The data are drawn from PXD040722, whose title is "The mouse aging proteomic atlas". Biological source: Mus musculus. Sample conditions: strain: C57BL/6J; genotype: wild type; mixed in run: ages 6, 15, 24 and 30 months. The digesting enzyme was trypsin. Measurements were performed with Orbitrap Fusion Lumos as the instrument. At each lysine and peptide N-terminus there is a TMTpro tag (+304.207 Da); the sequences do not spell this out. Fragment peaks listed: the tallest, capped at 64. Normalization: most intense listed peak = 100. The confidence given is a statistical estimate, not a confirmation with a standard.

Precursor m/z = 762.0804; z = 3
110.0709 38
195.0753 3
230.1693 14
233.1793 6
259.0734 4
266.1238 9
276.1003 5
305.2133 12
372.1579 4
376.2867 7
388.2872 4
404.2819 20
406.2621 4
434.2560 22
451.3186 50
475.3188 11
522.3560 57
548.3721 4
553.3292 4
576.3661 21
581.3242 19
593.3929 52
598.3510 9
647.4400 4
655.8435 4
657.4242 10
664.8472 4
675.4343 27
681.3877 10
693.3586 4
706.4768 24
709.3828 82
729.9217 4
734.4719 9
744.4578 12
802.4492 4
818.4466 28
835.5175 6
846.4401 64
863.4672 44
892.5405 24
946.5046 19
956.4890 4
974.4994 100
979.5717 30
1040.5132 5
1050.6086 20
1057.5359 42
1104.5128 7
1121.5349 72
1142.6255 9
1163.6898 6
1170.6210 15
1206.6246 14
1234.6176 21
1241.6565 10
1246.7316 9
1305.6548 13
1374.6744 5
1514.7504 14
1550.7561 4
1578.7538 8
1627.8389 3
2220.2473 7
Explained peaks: y1 at 451.3186, y2 at 522.3560, y3 at 593.3929, y4 at 706.4768, y5 at 835.5175, y6 at 892.5405, y7 at 979.5717, y8 at 1050.6086, y9 at 1163.6898, b1 at 434.2560, b2 at 581.3242, b3 at 709.3828, b4 at 846.4401, b5 at 974.4994, b6 at 1121.5349, b7 at 1234.6176, b8 at 1305.6548, b11 at 1578.7538, y3-NH3 at 576.3661, y10-CH4SO at 1246.7316, b5-H2O at 956.4890, b6-CH4SO at 1057.5359, b6-NH3 at 1104.5128, b7-CH4SO at 1170.6210, b8-CH4SO at 1241.6565, b9-H2O at 1374.6744, b11-CH4SO at 1514.7504, b12-CH4SO at 1627.8389, a1 at 406.2621, a2 at 553.3292, a3 at 681.3877, a4 at 818.4466, a5 at 946.5046, a7 at 1206.6246, a11 at 1550.7561, int QH at 266.1238, int QM(+15.99) at 276.1003, Imm-H at 110.0709, intact tag at 305.2133
ID: EFQHQM(+15.99)LASGELAAK
Assignment confidence: 99%
Not ruled out: none close
Formula: C88[13C]14H164N22[15N]4O30S; Calculated mass: 2283.2178 Da; Precursor mass error: +0.7 ppm; Backbone bonds with an ion: 14 of 14; Species: Mus musculus; Neutral mass: 2283.219 Da